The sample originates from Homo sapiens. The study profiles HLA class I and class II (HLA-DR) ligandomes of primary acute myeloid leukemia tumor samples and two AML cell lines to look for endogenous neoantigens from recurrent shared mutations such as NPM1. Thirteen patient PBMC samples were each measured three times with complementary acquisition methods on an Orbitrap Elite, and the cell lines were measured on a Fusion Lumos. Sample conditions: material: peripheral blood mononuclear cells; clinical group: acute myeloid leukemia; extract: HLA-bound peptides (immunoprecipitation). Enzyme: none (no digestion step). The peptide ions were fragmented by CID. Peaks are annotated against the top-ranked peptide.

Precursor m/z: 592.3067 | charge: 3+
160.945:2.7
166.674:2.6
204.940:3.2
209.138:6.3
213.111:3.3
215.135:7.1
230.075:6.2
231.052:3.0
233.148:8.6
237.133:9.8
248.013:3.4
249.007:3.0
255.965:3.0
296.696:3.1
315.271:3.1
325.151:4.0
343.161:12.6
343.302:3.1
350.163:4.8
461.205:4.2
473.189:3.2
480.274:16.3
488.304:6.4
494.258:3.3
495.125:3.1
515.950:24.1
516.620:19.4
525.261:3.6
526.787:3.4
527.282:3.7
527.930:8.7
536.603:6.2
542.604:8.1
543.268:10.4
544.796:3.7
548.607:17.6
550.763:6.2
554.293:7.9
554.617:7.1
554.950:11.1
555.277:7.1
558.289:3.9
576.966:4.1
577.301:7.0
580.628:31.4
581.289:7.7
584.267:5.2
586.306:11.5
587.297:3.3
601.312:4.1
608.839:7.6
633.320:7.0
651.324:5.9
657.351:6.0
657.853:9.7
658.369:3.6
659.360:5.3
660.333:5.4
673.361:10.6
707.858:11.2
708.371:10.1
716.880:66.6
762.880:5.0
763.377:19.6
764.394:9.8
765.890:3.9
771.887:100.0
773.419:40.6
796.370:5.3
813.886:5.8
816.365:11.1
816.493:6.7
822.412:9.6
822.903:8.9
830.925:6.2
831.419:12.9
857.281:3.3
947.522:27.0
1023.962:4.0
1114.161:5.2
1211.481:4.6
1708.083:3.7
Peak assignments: 215.135 -> y2-H2O, 230.075 -> b2, 233.148 -> y2, 325.151 -> b3-H2O, 343.161 -> b3, 480.274 -> y8++, 515.950 -> y13+++, 544.796 -> y9++, 550.763 -> b9++, 554.293 -> y14+++, 586.306 -> p-H2O+++, 608.839 -> y10++, 673.361 -> y11++, 707.858 -> y12-H2O++, 708.371 -> y12-NH3++, 716.880 -> y12++, 762.880 -> b13-H2O++, 763.377 -> b13-NH3++, 771.887 -> b13++, 773.419 -> y13++, 813.886 -> b14-NH3++, 816.365 -> b7, 822.412 -> b14++, 830.925 -> y14++
First choice: NDISEKEQRWGAKTI
Estimated confidence: 99%
Modifications: none; Formula: C76H123N23O26; Calculated mass: 1773.9010 Da; Precursor mass error: -1.5 ppm; Matched intensity: 52%; Bonds covered: 10 of 14; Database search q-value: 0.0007; Source protein: Hematopoietic lineage cell-specific protein (HCLS1, P14317); Location: 29-43; Organism: Homo sapiens; Residues whose order the peaks leave open: Q8-R9, W10-K13